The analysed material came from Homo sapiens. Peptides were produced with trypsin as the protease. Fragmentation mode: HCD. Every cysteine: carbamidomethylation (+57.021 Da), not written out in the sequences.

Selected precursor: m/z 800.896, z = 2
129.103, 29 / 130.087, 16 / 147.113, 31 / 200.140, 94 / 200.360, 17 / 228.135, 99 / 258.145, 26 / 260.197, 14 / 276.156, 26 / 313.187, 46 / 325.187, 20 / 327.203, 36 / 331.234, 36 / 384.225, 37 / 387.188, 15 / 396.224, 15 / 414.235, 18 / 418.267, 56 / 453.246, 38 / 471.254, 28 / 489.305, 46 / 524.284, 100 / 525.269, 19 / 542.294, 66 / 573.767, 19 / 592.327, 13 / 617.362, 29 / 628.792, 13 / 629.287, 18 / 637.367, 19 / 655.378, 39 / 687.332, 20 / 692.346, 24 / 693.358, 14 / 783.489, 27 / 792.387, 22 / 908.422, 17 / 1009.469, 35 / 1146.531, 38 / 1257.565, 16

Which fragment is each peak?
147.113 -> y(1); 276.156 -> y(2); 692.346 -> y(6); 908.422 -> y(8); 1009.469 -> y(9); 1146.531 -> y(10); 573.767 -> y(10) 2+; 687.332 -> y(12) 2+; 228.135 -> b(2); 327.203 -> b(3); 592.327 -> b(5); 129.103 -> y(1)-H2O; 130.087 -> y(1)-NH3; 258.145 -> y(2)-H2O; 387.188 -> y(3)-H2O; 1257.565 -> y(11)-NH3; 628.792 -> y(11)-H2O 2+; 629.287 -> y(11)-NH3 2+; 200.140 -> a(2); 792.387 -> parent-NH3 2+

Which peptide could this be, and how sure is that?
1. NIVQHTTDSSLEEK (confident)

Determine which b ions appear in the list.
b2, b3 and b5.

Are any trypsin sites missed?
Zero missed sites.